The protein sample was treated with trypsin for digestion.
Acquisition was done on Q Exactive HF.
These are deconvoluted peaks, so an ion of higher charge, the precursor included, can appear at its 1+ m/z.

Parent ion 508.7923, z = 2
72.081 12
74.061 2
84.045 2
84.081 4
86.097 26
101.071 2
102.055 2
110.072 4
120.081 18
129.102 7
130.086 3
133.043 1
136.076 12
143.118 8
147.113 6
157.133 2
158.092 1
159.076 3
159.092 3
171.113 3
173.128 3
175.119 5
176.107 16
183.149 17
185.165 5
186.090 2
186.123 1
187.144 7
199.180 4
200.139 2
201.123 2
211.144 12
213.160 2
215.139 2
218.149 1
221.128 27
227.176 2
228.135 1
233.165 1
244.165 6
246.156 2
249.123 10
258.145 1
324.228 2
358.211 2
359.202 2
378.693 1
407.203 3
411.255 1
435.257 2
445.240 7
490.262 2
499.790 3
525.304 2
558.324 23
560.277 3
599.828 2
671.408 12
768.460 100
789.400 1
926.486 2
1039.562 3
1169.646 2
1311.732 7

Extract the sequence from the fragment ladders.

The precursor's neutral mass is 1015.570 Da, given m/z 508.7923 and charge 2+.

The y ions, taken from the C-terminus, build up from water plus a proton (19.018):
y1 147.113: +128.095 = K
y2 244.165: +97.052 = P
y3 358.211: +114.046 = N
y4 445.240: +87.029 = S
y5 558.324: +113.084 = L/I
y6 671.408: +113.084 = L/I
y7 768.460: +97.052 = P
MH+ minus the last y ion: 248.12 = a gap that could be F + T

Reading, N- to C-terminus: <248.12>PLLSNPK (unresolved stretches are given as masses). Each L may be isoleucine.

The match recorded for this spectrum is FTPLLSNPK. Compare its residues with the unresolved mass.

Gap 248.12 -> FT (248.116)
Whole peptide: calculated 1015.570 Da, measured 1015.570.

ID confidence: 0.99
Marked peaks:
ion	m/z
imm. T	74.061
imm. K-17	84.081
imm. L/I	86.097
imm. F	120.081
y1-18	129.102
y1-17	130.086
y1	147.113
int(LS-28)	173.128
int(PL-28)	183.149
int(LL-28)	199.180
int(LS)	201.123
int(PL)	211.144
a2	221.128
int(LL)	227.176
y2	244.165
b2	249.123
int(PLL)	324.228
y3	358.211
y8^2+	435.257
y4	445.240
precursor-18^2+	499.790
int(PLLSN)	525.304
y5	558.324
y6	671.408
y7	768.460